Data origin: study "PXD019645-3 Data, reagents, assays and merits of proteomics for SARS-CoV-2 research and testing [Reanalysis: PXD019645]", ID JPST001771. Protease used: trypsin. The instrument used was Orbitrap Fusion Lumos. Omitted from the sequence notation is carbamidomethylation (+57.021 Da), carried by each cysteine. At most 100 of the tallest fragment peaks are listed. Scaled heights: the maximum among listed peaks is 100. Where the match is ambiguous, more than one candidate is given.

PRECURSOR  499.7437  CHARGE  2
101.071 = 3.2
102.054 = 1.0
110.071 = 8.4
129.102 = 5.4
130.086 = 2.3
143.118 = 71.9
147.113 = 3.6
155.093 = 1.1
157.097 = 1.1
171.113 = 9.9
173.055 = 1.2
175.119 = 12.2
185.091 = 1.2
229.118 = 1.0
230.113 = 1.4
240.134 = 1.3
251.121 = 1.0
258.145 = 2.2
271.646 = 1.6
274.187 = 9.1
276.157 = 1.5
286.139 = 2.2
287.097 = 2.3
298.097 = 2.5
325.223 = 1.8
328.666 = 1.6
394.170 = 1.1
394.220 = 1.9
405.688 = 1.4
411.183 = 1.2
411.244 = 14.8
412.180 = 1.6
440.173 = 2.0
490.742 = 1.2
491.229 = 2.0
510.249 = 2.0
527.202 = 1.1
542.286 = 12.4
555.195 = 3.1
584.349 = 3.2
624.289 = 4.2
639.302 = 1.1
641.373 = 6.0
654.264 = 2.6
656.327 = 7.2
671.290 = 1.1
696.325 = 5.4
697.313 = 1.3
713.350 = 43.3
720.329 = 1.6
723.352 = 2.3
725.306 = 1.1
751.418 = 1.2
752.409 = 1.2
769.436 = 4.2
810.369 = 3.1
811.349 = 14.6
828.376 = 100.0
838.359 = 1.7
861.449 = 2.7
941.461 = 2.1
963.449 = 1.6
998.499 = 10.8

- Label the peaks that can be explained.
  110.071	immonium H
143.118	a2
171.113	b2
173.055	int(DG)
175.119	y1
229.118	int(ID)
258.145	a3
271.646	y4++
274.187	y2
286.139	b3
287.097	int(DGN)
328.666	y5++
394.220	y3-NH3
405.688	y7-H2O++
411.244	y3
440.173	b5-NH3
490.742	prec-H2O++
491.229	prec-NH3++
542.286	y4
639.302	y5-NH3
656.327	y5
696.325	y6-NH3
713.350	y6
725.306	b7
810.369	y7-H2O
811.349	y7-NH3
828.376	y7
941.461	y8

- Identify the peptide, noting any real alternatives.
  GIDGNMHVR (99%)
Apparently also in the isolation window: HCLVNVEK [z=2] - y1 147.113, y2 276.157, b2 298.097, b3 411.183, b4 510.249, b5 624.289, y7 861.449